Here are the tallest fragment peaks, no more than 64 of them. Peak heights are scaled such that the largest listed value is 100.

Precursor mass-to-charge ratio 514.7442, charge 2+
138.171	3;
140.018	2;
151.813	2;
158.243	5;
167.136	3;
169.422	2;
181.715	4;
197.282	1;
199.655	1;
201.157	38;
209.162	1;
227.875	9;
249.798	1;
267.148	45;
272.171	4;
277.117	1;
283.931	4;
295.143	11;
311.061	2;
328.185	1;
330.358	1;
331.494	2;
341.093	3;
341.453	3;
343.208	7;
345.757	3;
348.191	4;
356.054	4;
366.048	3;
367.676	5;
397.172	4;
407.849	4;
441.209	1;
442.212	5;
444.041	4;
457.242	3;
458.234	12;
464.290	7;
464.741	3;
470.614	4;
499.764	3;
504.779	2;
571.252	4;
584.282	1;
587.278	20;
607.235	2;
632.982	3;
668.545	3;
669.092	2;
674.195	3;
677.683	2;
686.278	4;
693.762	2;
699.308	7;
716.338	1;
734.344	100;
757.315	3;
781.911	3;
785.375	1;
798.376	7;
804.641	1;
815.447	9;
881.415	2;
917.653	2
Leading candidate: FFFEN(+0.98)APR (high)
Chemical formula: C50H65N11O13; Precursor mass error: -2.4 ppm; Share of listed intensity explained: 55%; Bond coverage: 6 of 7; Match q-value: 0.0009; Source protein: Lipocalin/cytosolic fatty-acid binding domain-containing protein (101745319, A0A8R2AL07); Protein positions: 108-115; Measured neutral mass: 1027.474 Da; Order not fixed by the main ion series: P7-R8
Peak assignments:
138.171	3 = ?;
140.018	2 = ?;
151.813	2 = ?;
158.243	5 = ?;
167.136	3 = ?;
169.422	2 = ?;
181.715	4 = ?;
197.282	1 = ?;
199.655	1 = ?;
201.157	38 = ?;
209.162	1 = ?;
227.875	9 = ?;
249.798	1 = ?;
267.148	45 = a2;
272.171	4 = y2;
277.117	1 = int. FE;
283.931	4 = ?;
295.143	11 = b2;
311.061	2 = ?;
328.185	1 = ?;
330.358	1 = ?;
331.494	2 = ?;
341.093	3 = ?;
341.453	3 = ?;
343.208	7 = y3;
345.757	3 = ?;
348.191	4 = ?;
356.054	4 = ?;
366.048	3 = ?;
367.676	5 = y6 2+;
397.172	4 = ?;
407.849	4 = ?;
441.209	1 = y7 2+;
442.212	5 = b3;
444.041	4 = ?;
457.242	3 = ?;
458.234	12 = y4;
464.290	7 = ?;
464.741	3 = ?;
470.614	4 = ?;
499.764	3 = ?;
504.779	2 = ?;
571.252	4 = b4;
584.282	1 = ?;
587.278	20 = y5;
607.235	2 = ?;
632.982	3 = ?;
668.545	3 = ?;
669.092	2 = ?;
674.195	3 = ?;
677.683	2 = ?;
686.278	4 = b5;
693.762	2 = ?;
699.308	7 = ?;
716.338	1 = y6-H2O;
734.344	100 = y6;
757.315	3 = b6;
781.911	3 = ?;
785.375	1 = ?;
798.376	7 = ?;
804.641	1 = ?;
815.447	9 = ?;
881.415	2 = y7;
917.653	2 = ?

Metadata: The sample was taken from Bombyx mori. The digestion used trypsin. Note that the instrument was LTQ Orbitrap.